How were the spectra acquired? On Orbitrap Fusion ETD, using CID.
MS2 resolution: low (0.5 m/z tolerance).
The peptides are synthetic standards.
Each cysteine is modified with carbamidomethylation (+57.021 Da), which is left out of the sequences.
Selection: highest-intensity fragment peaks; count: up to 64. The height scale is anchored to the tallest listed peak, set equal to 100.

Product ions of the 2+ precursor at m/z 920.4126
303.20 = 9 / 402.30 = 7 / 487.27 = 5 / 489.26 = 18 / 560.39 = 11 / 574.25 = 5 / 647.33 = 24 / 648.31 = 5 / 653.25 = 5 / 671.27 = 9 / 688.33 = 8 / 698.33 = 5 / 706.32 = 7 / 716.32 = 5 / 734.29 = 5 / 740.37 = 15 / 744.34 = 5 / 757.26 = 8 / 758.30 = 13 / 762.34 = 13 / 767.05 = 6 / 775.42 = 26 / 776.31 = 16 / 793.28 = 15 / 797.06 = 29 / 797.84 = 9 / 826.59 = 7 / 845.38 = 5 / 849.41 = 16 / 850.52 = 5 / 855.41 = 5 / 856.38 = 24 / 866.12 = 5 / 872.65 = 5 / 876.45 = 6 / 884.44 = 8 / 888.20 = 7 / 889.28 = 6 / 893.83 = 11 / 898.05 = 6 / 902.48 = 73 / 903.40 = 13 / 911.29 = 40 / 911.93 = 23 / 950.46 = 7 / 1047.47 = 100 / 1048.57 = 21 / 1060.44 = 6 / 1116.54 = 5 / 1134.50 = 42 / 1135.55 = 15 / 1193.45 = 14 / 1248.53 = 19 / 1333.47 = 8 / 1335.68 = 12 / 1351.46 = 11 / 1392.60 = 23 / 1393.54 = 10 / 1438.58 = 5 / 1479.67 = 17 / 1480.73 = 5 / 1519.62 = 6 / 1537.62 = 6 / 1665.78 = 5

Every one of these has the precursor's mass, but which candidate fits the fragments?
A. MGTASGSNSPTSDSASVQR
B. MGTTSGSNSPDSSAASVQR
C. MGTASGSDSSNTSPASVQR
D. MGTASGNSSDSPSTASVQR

Which one? A, MGTASGSNSPTSDSASVQR. b and y ions matched in the spectrum: 24 for A, 11 for B, 17 for C and 19 for D.

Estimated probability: 99%
Interpreted peaks: y2 = 303.20, y3 = 402.30, b6-H2O = 487.27, y4 = 489.26, y5 = 560.39, b7-H2O = 574.25, y6 = 647.33, y6 13C = 648.31, b8-H2O = 688.33, b8 = 706.32, y15++ = 740.37, y7-H2O = 744.34, y7 = 762.34, b9 = 793.28, y17++ = 826.59, y8 = 849.41, y8 13C = 850.52, precursor-H2O++ = 911.29, y9 = 950.46, y10 = 1047.47, y10 13C = 1048.57, b12-H2O = 1060.44, y11-H2O = 1116.54, y11 = 1134.50, y11 13C = 1135.55, b13 = 1193.45, y12 = 1248.53, b15-H2O = 1333.47, y13 = 1335.68, b15 = 1351.46, y14 = 1392.60, y14 13C = 1393.54, b16 = 1438.58, y15 = 1479.67, y15 13C = 1480.73, b17-H2O = 1519.62, b17 = 1537.62, b18 = 1665.78